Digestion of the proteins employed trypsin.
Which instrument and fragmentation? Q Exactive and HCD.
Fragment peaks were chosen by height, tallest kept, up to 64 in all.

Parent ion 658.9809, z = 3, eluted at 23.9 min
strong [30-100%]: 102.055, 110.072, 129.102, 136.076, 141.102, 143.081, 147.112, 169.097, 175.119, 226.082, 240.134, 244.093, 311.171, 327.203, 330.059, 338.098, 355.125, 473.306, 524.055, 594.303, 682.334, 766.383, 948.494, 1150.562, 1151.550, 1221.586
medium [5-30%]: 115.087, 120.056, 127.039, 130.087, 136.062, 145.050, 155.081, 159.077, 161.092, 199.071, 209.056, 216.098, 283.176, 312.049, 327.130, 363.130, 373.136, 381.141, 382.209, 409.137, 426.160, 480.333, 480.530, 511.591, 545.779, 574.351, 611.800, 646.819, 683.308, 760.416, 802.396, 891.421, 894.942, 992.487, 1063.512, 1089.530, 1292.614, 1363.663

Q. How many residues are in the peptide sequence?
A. Residue count: 20.

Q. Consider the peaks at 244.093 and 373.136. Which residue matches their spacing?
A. The spacing of 129.043 matches glutamate (E), whose residue mass is 129.043.

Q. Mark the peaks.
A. y1 (147.112); y4 (473.306); y5 (574.351); y7 (760.416); y9 (948.494); y10 (1063.512); y11 (1150.562); y12 (1221.586); y13 (1292.614); y13^2 (646.819); y14 (1363.663); y14^2 (682.334); y16^2 (766.383); b2 (244.093); b3 (373.136); b7 (683.308); y1-H2O (129.102); y1-NH3 (130.087); b2-H2O (226.082); b3-H2O (355.125); b4-H2O (426.160); a1 (102.055); a2 (216.098); internal-AA-CO (115.087); internal-AP-CO (141.102); internal-AA (143.081); internal-AS (159.077); internal-AP (169.097); internal-APA (240.134); internal-APAA (311.171); internal-PTK (327.203); internal-PAAAA (382.209)

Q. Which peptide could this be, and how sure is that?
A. ENEAPAAAASDSTGETPTKK
Match confidence: 0.99
Next best: none close